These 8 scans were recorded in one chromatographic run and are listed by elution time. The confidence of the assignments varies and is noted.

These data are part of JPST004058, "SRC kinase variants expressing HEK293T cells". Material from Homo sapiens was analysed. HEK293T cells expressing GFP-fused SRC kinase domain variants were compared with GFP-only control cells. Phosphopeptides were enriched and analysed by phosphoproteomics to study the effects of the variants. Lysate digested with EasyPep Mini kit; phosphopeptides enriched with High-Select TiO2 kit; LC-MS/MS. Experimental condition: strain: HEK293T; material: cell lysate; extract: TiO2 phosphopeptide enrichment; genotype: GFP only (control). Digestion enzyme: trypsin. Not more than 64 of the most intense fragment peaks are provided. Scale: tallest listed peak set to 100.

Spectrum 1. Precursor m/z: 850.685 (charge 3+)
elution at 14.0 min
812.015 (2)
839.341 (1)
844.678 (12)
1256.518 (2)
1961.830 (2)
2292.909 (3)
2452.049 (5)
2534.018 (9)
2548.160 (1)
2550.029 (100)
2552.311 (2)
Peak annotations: y16 at 1961.830; y19 +DSE at 2292.909; prec-H2O 3+ at 844.678; prec at 2550.029
Candidates, best first:
* EQDSEVSEDTKS(ph)EEKETEENK - very low
* EQDSEVS(ph)EDTKSEEKETEENK - very low
* EQDSEVSEDTKSEEKET(ph)EENK - very low
* EQDSEVSEDT(ph)KSEEKETEENK - very low
The site of the modification is ambiguous.
Observed mass: 2549.033 Da

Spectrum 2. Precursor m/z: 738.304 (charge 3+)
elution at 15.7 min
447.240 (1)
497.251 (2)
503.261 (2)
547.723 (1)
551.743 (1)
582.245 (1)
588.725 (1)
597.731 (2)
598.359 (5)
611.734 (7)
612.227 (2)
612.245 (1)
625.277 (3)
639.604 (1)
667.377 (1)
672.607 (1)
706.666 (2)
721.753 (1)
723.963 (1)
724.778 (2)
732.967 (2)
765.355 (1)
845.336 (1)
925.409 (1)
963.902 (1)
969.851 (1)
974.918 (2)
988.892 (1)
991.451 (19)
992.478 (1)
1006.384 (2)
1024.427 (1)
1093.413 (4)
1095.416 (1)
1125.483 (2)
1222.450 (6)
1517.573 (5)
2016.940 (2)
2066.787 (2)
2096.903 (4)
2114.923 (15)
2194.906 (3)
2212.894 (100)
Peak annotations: y5 at 598.359; y6 +S(ph) at 765.355; y8 +PE at 991.451; y10 2+ +EE at 625.277; b9 at 1093.413; b10 +E at 1222.450; b10 2+ at 611.734; b12 2+ +PE at 724.778; b16 2+ at 969.851; b17 +K at 2066.787; y6-H3PO4 at 667.377; y8-H3PO4 2+ at 447.240; y9-H2O 2+ at 551.743; b13-H3PO4 at 1517.573; prec at 2212.894
Candidates, best first:
* T(ph)PSPKEEDEEPES(ph)PPEKK - low
* TPS(ph)PKEEDEEPES(ph)PPEKK - very low
The site of the modification is ambiguous.
Protein match: Nuclear ubiquitous casein and cyclin-dependent kinase substrate 1 (NUCKS1, Q9H1E3) | Observed mass: 2211.890 Da

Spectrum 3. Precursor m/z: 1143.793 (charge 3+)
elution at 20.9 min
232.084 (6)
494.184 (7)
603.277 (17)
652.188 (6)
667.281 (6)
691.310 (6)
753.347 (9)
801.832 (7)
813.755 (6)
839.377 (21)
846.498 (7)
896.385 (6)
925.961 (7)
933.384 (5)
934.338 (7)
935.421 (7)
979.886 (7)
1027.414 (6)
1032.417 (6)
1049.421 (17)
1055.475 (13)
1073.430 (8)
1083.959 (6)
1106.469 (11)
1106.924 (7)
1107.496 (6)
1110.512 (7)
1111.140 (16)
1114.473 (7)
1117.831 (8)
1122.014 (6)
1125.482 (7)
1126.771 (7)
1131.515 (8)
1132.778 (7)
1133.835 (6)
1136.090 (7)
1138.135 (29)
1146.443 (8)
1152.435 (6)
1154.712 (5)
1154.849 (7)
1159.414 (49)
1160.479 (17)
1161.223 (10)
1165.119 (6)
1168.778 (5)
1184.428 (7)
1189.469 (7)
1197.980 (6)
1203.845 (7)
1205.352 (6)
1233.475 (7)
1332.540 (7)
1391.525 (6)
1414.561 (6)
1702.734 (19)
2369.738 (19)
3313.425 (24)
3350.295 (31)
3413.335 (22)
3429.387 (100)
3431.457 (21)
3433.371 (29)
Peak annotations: y8 at 839.377; y12 at 1332.540; y16 at 1702.734; b6 at 603.277; b12 at 1125.482; b10-H2O at 933.384; prec-H3PO4 3+ at 1111.140; prec-NH3 3+ at 1138.135
Candidates, best first:
* YPAPSSSSSSSSSSSSSS(ph)PSSVNYSESNSTDSTK - very low
* YPAPSSSSSSSSSSS(ph)SSSPSSVNYSESNSTDSTK - very low
* YPAPSSSSSSSSSSSS(ph)SSPSSVNYSESNSTDSTK - very low
The site of the modification is ambiguous.
Observed mass: 3428.357 Da

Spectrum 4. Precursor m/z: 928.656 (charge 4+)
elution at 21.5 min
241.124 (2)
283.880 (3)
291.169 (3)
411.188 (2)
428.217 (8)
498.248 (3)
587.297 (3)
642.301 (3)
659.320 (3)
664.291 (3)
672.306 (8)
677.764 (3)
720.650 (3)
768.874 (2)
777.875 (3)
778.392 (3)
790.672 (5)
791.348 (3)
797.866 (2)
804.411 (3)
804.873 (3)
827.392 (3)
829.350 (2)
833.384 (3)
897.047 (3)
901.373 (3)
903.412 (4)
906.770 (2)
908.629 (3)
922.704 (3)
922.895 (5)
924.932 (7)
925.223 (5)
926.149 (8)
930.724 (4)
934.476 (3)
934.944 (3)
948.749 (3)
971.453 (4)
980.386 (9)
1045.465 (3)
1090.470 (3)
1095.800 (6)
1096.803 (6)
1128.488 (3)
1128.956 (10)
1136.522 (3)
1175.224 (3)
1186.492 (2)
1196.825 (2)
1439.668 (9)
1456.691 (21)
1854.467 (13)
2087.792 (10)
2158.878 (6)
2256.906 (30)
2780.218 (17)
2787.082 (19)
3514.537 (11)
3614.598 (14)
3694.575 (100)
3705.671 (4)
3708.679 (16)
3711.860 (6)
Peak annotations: y9 at 903.412; y19 at 2087.792; y20 +A at 2158.878; y31 3+ at 1128.488; b4 at 428.217; b9 at 971.453; b12 2+ +KED at 672.306; b13 +L at 1456.691; b4-NH3 at 411.188; b13-NH3 at 1439.668; b14-NH3 2+ at 768.874
Candidates, best first:
* QAEVANQETKEDLPAENGETKTEES(ph)PASDEAGEK - low
* QAEVANQETKEDLPAENGET(ph)KTEESPASDEAGEK - very low
* QAEVANQETKEDLPAENGETKT(ph)EESPASDEAGEK - very low
The site of the modification is ambiguous.
Observed mass: 3710.595 Da

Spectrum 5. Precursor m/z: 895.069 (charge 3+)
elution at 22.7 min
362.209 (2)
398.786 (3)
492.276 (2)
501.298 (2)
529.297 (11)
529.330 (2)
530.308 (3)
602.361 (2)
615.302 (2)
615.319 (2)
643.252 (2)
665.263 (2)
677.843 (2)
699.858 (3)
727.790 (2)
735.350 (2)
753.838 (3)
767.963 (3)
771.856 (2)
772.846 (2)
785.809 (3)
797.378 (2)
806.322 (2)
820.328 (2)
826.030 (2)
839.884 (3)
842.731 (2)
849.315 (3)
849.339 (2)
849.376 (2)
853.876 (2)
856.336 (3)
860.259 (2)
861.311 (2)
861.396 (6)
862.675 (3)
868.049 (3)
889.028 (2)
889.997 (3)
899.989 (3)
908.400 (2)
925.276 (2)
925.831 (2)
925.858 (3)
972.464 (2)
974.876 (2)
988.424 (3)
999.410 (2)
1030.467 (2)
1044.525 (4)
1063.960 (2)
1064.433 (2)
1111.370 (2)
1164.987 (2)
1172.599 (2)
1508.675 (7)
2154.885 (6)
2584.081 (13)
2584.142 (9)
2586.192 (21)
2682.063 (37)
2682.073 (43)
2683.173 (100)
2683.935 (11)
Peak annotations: y5 at 529.297; y12 at 1044.525; y14 +GA at 1172.599; y15 2+ +G at 615.302; y20 2+ at 839.884; b7 at 665.263; b16 2+ at 727.790; b19 2+ +GGA at 820.328; b26 at 2154.885; b11-NH3 at 988.424; prec at 2683.173
Candidates, best first:
* KTGS(ph)PGGPGVSGGS(ph)PAGGAGGGSSGLPPSTK - low
* KT(ph)GSPGGPGVSGGS(ph)PAGGAGGGSSGLPPSTK - very low
The site of the modification is ambiguous.
Observed mass: 2682.185 Da

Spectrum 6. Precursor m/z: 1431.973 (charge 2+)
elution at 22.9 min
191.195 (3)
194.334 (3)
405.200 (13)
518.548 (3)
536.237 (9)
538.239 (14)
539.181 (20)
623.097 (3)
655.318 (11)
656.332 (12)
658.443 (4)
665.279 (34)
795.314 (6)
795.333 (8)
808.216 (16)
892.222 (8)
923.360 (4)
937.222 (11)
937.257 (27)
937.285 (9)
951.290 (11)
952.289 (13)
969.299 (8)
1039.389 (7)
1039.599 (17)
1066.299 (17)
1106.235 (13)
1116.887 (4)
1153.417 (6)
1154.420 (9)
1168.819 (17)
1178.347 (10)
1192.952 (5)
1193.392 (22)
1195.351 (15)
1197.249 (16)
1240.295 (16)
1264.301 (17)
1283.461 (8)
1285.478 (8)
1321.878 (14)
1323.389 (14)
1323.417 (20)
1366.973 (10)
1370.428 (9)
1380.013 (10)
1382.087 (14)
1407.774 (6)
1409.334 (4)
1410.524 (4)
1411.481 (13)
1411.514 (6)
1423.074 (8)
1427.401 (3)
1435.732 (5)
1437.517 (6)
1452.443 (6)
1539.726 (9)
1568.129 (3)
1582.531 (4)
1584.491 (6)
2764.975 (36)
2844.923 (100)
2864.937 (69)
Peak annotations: y3 +EEK at 405.200; y4 +M at 536.237; y5 +E at 665.279; y7 +EE at 923.360; y9 +DD at 1153.417; y11 +EE at 1411.514; b7 at 808.216; b8 +E at 937.257; b9 +E at 1066.299; b11 +QE at 1323.389; b12 +E at 1452.443
Candidates, best first:
* (pyro)-QDNDT(ph)GNEEQEEEEDDEEEMEEK - very high
Bonds covered: 10 of 22 | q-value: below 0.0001 | Protein match: Probable ATP-dependent RNA helicase DDX10 (DDX10, Q13206) | Observed mass: 2861.931 Da

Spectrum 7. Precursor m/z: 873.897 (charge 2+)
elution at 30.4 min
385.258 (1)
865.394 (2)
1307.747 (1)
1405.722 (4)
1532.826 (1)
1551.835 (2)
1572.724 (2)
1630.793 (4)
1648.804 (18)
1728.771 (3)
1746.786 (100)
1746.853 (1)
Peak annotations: y3 +PIR at 385.258; y12 at 1405.722; y13 +S(ph) at 1572.724; y12-H3PO4 at 1307.747; prec-NH3 2+ at 865.394; prec at 1746.786
Candidates, best first:
* SSS(ph)PVTELASRS(ph)PIR - low
* SSS(ph)PVTELAS(ph)RSPIR - very low
The site of the modification is ambiguous.
Observed mass: 1745.779 Da

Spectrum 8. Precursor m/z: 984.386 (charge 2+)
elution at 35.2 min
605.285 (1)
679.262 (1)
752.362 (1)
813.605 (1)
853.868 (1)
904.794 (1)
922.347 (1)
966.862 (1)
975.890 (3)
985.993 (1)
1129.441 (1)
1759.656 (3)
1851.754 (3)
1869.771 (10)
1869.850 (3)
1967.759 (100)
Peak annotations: y5 at 605.285; y6 +F at 752.362; b6 at 679.262; prec at 1967.759
Candidates, best first:
* HS(ph)GGFLSS(ph)PADFSQENK - low
* HS(ph)GGFLS(ph)SPADFSQENK - very low
The site of the modification is ambiguous.
Observed mass: 1966.757 Da